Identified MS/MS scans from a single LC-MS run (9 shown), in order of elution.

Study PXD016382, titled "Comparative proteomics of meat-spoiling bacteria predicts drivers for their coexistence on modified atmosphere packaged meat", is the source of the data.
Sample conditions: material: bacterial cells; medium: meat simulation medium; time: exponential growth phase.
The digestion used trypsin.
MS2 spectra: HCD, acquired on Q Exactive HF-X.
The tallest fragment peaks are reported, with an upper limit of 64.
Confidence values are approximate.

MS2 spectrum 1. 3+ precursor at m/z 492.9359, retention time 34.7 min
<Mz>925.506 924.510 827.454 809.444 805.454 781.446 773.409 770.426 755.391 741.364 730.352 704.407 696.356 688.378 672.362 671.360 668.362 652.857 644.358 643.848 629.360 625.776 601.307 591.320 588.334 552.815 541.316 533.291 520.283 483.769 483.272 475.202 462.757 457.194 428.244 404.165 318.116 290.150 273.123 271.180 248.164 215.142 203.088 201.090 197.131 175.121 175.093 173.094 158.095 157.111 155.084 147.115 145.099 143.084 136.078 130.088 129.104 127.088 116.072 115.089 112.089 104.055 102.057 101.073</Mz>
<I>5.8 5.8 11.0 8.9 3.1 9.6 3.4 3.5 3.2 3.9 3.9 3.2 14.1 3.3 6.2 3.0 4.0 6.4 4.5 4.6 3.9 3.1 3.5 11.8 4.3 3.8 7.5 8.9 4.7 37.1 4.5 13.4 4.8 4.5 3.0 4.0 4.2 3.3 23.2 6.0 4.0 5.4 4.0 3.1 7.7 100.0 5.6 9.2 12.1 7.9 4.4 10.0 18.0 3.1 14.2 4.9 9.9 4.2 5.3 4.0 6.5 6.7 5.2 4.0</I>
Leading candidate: TAEASQQKLEMIK
Match probability: 0.95
Formula: C62H109N17O22S
Monoisotopic mass: 1475.7654 Da
Precursor error: +13.9 ppm
Backbone bonds with an ion: 6 of 12
Observed mass: 1475.786 Da
Identified fragments: 101.073 = imm(Q); 102.057 = imm(E); 104.055 = imm(M); 129.104 = y1-H2O+; 130.088 = y1-NH3+; 145.099 = a2+; 147.115 = y1+; 155.084 = b2-H2O+; 173.094 = b2+; 520.283 = y4+; 552.815 = y9++; 588.334 = y10++; 643.848 = y11-H2O++; 652.857 = y11++; 688.378 = y12++
Looks chimeric with: RGVGYYLR (2+), giving 175.121 = y1+; 533.291 = b5+; 671.360 = y5+; 696.356 = b6+; 770.426 = y6+; 809.444 = b7+; 827.454 = y7+

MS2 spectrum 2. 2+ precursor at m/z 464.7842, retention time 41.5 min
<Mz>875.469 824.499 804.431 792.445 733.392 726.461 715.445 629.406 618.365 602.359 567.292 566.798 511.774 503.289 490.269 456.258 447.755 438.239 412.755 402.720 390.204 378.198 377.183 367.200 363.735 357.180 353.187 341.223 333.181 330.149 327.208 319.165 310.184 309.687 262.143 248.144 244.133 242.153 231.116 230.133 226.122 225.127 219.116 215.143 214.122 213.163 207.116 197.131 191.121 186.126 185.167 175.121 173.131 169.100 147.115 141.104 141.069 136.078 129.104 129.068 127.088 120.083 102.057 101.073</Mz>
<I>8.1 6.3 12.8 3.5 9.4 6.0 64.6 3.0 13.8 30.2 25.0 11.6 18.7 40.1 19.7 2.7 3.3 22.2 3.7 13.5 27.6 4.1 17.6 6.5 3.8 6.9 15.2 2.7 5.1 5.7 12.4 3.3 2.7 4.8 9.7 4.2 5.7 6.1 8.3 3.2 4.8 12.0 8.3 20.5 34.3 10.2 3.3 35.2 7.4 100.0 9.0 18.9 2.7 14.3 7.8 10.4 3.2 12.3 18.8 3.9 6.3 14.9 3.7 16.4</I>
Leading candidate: NVLVIGADK
Match probability: 0.99
Formula: C41H73N11O13
Monoisotopic mass: 927.5389 Da
Precursor error: +16.0 ppm
Backbone bonds with an ion: 7 of 8
Protein match: Beta-ketoacyl-[acyl-carrier-protein] synthase III (fabH, A0A1D2KCR8)
Location: 133-141
Observed mass: 927.554 Da
Identified fragments: 129.104 = y1-H2O+; 147.115 = y1+; 186.126 = a2+; 214.122 = b2+; 242.153 = internal IGA; 244.133 = y2-H2O+; 262.143 = y2+; 310.184 = b3-NH3+; 327.208 = b3+; 333.181 = y3+; 341.223 = internal VIGA; 357.180 = internal IGAD; 390.204 = y4+; 503.289 = y5+; 602.359 = y6+; 715.445 = y7+

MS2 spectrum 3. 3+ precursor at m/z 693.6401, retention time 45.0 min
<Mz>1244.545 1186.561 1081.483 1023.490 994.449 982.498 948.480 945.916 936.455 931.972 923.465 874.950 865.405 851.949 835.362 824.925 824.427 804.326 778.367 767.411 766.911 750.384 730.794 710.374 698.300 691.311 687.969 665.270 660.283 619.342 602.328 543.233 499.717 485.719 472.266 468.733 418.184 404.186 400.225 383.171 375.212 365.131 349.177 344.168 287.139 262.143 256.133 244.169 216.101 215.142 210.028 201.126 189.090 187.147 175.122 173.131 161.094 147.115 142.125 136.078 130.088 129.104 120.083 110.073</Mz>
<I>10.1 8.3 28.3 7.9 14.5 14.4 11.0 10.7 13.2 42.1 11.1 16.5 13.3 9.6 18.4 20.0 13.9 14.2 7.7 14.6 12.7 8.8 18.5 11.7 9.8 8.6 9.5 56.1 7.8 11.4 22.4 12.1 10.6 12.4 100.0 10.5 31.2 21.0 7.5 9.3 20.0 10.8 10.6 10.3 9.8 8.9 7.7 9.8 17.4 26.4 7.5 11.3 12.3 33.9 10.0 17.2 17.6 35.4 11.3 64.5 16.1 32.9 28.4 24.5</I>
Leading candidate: TSGHWEHYSEDMFPPMK
Match probability: 0.99
Formula: C93H127N23O28S2
Monoisotopic mass: 2077.8662 Da
Precursor error: +15.5 ppm
Backbone bonds with an ion: 12 of 16
Protein match: Threonine--tRNA ligase (thrS, A0A2X0S0J4)
Location: 303-319
Observed mass: 2077.898 Da
Identified fragments: 110.073 = imm(H); 120.083 = imm(F); 129.104 = y1-H2O+; 130.088 = y1-NH3+; 136.078 = imm(Y); 147.115 = y1+; 161.094 = a2+; 189.090 = b2+; 375.212 = y3+; 383.171 = b4+; 418.184 = b7++; 472.266 = y4+; 499.717 = b8++; 543.233 = b9++; 619.342 = y5+; 665.270 = b11++; 687.969 = precursor-NH3+++; 691.311 = y11++; 698.300 = b6+; 730.794 = b12++; 750.384 = y6+; 804.326 = b13++; 835.362 = b7+; 865.405 = y7+; 945.916 = y15++; 994.449 = y8+; 1081.483 = y9+; 1244.545 = y10+

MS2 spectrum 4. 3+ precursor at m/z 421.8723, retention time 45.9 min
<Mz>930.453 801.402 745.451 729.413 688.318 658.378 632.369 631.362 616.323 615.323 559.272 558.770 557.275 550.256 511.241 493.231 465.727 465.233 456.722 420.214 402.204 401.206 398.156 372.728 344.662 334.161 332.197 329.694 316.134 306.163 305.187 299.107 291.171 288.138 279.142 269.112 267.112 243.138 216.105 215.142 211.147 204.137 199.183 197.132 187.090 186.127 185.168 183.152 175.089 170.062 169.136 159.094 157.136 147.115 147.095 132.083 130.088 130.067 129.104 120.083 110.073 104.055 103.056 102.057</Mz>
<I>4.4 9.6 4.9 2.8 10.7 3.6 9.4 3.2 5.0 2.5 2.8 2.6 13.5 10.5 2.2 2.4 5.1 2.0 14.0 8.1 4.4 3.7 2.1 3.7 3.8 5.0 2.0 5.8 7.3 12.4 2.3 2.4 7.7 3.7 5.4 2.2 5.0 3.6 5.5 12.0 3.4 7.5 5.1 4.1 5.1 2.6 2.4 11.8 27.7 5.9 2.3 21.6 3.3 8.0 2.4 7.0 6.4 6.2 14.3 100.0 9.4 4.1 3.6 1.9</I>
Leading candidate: FWELMHESGK
Match probability: 0.99
Formula: C58H82N14O16S
Monoisotopic mass: 1262.5754 Da
Precursor error: +15.5 ppm
Backbone bonds with an ion: 9 of 9
Observed mass: 1262.595 Da
Identified fragments: 102.057 = imm(E); 104.055 = imm(M); 110.073 = imm(H); 120.083 = imm(F); 129.104 = y1-H2O+; 130.088 = y1-NH3+; 147.115 = y1+; 159.094 = imm(W); 186.127 = y2-H2O+; 204.137 = y2+; 215.142 = internal EL-CO; 243.138 = internal EL; 267.112 = internal HE; 269.112 = internal MH; 279.142 = y5++; 288.138 = internal WE-CO; 291.171 = y3+; 306.163 = a2+; 316.134 = internal WE; 334.161 = b2+; 344.662 = y6++; 398.156 = internal MHE; 401.206 = y7++; 402.204 = y4-H2O+; 420.214 = y4+; 456.722 = y8-H2O++; 465.727 = y8++; 511.241 = internal ELMH; 550.256 = y9-NH3++; 557.275 = y5+; 558.770 = y9++; 559.272 = y9++ iso1; 688.318 = y6+; 801.402 = y7+; 930.453 = y8+

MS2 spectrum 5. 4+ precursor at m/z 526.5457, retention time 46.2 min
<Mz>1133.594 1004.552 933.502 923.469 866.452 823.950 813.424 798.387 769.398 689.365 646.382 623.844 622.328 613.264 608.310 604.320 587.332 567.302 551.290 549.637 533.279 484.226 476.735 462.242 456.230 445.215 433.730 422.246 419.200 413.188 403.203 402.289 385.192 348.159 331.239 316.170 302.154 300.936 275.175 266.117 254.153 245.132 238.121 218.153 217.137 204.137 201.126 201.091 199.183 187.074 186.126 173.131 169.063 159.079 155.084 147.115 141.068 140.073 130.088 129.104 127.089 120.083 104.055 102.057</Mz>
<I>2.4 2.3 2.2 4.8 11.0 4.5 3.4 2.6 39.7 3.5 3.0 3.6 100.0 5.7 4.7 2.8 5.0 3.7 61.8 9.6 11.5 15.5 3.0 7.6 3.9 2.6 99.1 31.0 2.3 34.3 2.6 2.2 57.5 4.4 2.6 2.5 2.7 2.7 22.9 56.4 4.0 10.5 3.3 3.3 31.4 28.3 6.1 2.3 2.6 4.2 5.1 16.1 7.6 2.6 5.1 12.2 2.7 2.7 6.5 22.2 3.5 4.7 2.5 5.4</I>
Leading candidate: ETIIGYRPKEELDEVIAK
Match probability: 0.90
Formula: C94H155N23O31
Monoisotopic mass: 2102.1259 Da
Precursor error: +13.2 ppm
Backbone bonds with an ion: 5 of 17
Protein match: Thioredoxin (trxA, A0A1D2K295)
Location: 86-103
Observed mass: 2102.154 Da
Identified fragments: 102.057 = a1+; 129.104 = y1-H2O+; 130.088 = y1-NH3+; 147.115 = y1+; 201.126 = y2-NH3+; 218.153 = y2+; 331.239 = y3+; 549.637 = y14+++; 587.332 = y10++; 823.950 = y14++
Looks chimeric with: EGPFAEFAGK (2+), giving 187.074 = b2+; 204.137 = y2+; 275.175 = y3+; 422.246 = y4+; 551.290 = y5+; 622.328 = y6+; 769.398 = y7+; 866.452 = y8+; 923.469 = y9+

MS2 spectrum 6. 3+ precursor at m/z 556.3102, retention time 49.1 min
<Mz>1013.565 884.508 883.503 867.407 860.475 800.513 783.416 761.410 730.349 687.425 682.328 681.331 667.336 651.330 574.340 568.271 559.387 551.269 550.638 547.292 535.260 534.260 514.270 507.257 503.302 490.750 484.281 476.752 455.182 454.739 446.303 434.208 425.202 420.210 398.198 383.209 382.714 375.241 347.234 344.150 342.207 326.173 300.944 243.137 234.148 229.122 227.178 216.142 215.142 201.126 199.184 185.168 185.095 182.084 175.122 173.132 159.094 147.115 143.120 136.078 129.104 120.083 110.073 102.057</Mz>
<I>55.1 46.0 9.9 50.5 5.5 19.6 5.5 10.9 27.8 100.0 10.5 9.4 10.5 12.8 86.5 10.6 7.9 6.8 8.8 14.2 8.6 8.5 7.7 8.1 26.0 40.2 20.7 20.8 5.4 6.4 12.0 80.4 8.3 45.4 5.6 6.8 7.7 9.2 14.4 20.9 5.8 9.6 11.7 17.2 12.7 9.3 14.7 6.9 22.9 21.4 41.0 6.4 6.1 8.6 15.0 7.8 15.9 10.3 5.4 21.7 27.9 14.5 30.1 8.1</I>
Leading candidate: TDERLDHLLAQSLR
Match probability: 0.99
Formula: C70H119N23O24
Monoisotopic mass: 1665.8798 Da
Precursor error: +17.3 ppm
Backbone bonds with an ion: 8 of 13
Observed mass: 1665.909 Da
Identified fragments: 102.057 = imm(E); 110.073 = imm(H); 173.132 = internal SL-CO; 175.122 = y1+; 199.184 = internal LL-CO; 201.126 = internal SL; 227.178 = internal LL; 229.122 = internal LD; 375.241 = y3+; 425.202 = b7-H2O++; 434.208 = b7++; 484.281 = y12+++; 490.750 = b8++; 503.302 = y4+; 514.270 = internal DERL; 547.292 = b9++; 550.638 = precursor-NH3+++; 574.340 = y5+; 687.425 = y6+; 730.349 = b6+; 800.513 = y7+; 867.407 = b7+

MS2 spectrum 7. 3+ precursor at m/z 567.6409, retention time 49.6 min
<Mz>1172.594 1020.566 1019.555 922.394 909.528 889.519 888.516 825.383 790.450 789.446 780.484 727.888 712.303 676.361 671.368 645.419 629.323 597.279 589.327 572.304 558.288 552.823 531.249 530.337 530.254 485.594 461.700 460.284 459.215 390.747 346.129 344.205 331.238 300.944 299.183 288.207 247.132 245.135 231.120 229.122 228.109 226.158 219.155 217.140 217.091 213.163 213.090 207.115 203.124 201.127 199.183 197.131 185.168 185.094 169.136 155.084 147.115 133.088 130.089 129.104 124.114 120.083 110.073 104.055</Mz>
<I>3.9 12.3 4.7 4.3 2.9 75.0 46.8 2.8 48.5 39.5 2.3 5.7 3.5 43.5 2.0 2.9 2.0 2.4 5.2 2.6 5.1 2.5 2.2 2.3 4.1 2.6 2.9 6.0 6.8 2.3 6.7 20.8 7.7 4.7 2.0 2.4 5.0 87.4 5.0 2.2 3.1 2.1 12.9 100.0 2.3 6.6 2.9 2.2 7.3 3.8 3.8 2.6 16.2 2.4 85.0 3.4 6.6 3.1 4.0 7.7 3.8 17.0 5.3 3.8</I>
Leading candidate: FVGPKPIHLDMFGDK
Match probability: 0.90
Formula: C80H121N19O20S
Monoisotopic mass: 1699.8756 Da
Precursor error: +14.8 ppm
Backbone bonds with an ion: 6 of 14
Observed mass: 1699.901 Da
Identified fragments: 104.055 = imm(M); 110.073 = imm(H); 120.083 = imm(F); 129.104 = y1-H2O+; 130.089 = y1-NH3+; 147.115 = y1+; 219.155 = a2+; 485.594 = y13+++; 552.823 = b10++; 597.279 = y5+; 712.303 = y6+; 727.888 = y13++; 825.383 = y7+; 1172.594 = y10+
Looks chimeric with: LMVISEELAK (2+), giving 245.135 = b2+; 331.238 = y3+; 344.205 = b3+; 460.284 = y4+; 589.327 = y5+; 676.361 = y6+; 789.446 = y7+; 888.516 = y8+; 1019.555 = y9+

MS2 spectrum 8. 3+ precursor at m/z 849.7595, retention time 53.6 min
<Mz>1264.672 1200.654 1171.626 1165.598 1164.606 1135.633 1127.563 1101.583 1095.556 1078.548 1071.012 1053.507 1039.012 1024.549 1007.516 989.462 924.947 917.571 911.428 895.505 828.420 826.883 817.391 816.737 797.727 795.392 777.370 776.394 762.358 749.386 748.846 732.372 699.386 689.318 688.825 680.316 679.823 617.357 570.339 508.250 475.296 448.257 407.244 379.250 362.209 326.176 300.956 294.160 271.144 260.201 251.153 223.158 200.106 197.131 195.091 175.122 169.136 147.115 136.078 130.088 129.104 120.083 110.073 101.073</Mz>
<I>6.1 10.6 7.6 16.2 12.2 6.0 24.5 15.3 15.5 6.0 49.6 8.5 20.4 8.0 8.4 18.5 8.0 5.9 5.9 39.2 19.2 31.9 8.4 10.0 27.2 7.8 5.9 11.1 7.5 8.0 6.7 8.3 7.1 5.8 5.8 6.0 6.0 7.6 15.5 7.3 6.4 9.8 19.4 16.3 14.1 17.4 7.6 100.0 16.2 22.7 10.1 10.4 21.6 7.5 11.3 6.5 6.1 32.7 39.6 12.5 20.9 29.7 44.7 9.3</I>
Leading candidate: VGHIGM(+15.99)YRDETTFEPVEYFIK
Match probability: 0.90
Formula: C117H171N27O35S
Monoisotopic mass: 2546.2152 Da
Precursor error: +16.3 ppm
Backbone bonds with an ion: 11 of 20
Protein match: Uracil phosphoribosyltransferase (upp, A0A2X0SG18)
Location: 99-119
Observed mass: 2546.257 Da
Identified fragments: 110.073 = imm(H); 120.083 = imm(F); 129.104 = a2+; 130.088 = y1-NH3+; 136.078 = imm(Y); 147.115 = y1+; 169.136 = internal PV-CO; 195.091 = internal GH; 197.131 = internal PV; 223.158 = internal HI-CO; 251.153 = internal HI; 260.201 = y2+; 294.160 = b3+; 326.176 = internal EPV; 379.250 = a4+; 407.244 = b4+; 448.257 = y7++; 570.339 = y4+; 679.823 = b12-H2O++; 680.316 = b12-NH3++; 688.825 = b12++; 699.386 = y5+; 762.358 = b13++; 797.727 = y19+++; 816.737 = y20+++; 826.883 = b14++; 828.420 = precursor-CH4SO+++; 895.505 = y7+; 924.947 = b16++; 989.462 = b17++; 1007.516 = y8-NH3+; 1024.549 = y8+; 1039.012 = y17-CH4SO++; 1071.012 = y17++; 1095.556 = y18-CH4SO++; 1127.563 = y18++; 1171.626 = y9+

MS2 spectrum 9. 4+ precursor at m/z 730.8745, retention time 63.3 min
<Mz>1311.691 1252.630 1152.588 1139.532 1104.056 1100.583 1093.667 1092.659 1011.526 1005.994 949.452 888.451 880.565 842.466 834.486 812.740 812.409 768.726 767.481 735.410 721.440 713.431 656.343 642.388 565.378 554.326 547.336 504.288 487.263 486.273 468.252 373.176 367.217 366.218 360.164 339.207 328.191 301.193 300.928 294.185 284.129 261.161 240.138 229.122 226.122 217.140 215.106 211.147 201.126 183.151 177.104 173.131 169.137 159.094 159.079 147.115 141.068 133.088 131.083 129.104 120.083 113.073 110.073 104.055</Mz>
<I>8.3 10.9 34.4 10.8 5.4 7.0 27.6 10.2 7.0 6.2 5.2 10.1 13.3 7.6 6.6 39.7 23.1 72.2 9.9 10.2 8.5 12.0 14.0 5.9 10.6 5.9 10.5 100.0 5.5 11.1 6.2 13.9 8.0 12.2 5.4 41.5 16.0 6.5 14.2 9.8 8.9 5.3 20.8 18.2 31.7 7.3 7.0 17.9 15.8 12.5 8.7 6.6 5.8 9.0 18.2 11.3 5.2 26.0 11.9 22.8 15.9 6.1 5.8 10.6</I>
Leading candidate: GTVDIMPGESEKWQYVEHVAQEIFK
Match probability: 0.90
Formula: C132H198N32O41S
Monoisotopic mass: 2919.4113 Da
Precursor error: +19.7 ppm
Backbone bonds with an ion: 12 of 24
Protein match: Histidine--tRNA ligase (hisS, A0A1D2L7L8)
Location: 8-32
Observed mass: 2919.469 Da
Identified fragments: 104.055 = imm(M); 110.073 = imm(H); 120.083 = imm(F); 129.104 = y1-H2O+; 131.083 = a2+; 141.068 = b2-H2O+; 147.115 = y1+; 159.079 = b2+; 159.094 = imm(W); 240.138 = b3-H2O+; 284.129 = internal PGE; 294.185 = y2+; 328.191 = internal VDI; 360.164 = internal DIM; 373.176 = b4+; 468.252 = b5-H2O+; 486.273 = y8++; 735.410 = y6+; 768.726 = y19+++; 812.409 = y20+++; 812.740 = y20+++ iso1; 834.486 = y7+; 888.451 = y22+++; 1100.583 = y9+; 1104.056 = y18++; 1152.588 = y19++